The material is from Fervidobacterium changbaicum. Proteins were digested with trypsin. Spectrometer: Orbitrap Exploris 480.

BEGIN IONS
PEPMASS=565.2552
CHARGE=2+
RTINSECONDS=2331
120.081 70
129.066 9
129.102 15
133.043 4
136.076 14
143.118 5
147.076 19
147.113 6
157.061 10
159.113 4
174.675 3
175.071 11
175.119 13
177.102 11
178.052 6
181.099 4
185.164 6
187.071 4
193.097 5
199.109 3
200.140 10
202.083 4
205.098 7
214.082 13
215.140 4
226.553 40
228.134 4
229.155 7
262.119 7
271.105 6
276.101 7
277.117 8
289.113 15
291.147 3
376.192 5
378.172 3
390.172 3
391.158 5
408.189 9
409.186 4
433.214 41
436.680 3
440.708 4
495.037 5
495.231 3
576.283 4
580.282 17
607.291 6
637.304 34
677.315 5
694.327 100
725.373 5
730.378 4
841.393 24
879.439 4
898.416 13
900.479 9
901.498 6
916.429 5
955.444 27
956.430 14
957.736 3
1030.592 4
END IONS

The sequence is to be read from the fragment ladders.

Precursor neutral mass is 1128.496 Da (m/z 565.2552, charge state 2+).

y ladder from the C-terminus, baseline water + proton = 19.018:
y? 376.192: +357.174 = a gap, left open
y? 433.214: +57.022 = G
y? 580.282: +147.068 = F
y? 637.304: +57.022 = G
y? 694.327: +57.023 = G
y? 841.393: +147.066 = F
y? 898.416: +57.023 = G
y? 955.444: +57.028 = G
The gap from the last y ion to the whole peptide (MH+) is 174.06, which corresponds to maybe S + S

The b-ion series, read from the N-terminus, with a start of 1.007 (one proton):
b2 175.071: +174.064 = maybe S + S
b? 289.113: +114.042 = maybe N, or G + G

Combined: [gap 174.064]GGFGGFG[gap 357.174]. These steps give only the mass of each gap.

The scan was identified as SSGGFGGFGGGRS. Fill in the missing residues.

SS accounts for the 174.064 gap (calc. 174.064).
GGRS accounts for the 357.174 gap (calc. 357.176).
The whole peptide comes to 1128.495 Da, against 1128.496 measured.

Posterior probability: 99%
Marked peaks:
  376.192 y4
  433.214 y5
  580.282 y6
  637.304 y7
  694.327 y8
  841.393 y9
  898.416 y10
  955.444 y11
  175.071 b2
  289.113 b4
  440.708 y10-18^2
  157.061 b2-18
  214.082 b3-18
  271.105 b4-18
  147.076 a2
  177.102 GF-28 internal
  202.083 SGG internal
  205.098 GF internal
  262.119 GGF internal
  409.186 FGGF internal
  120.081 Imm-F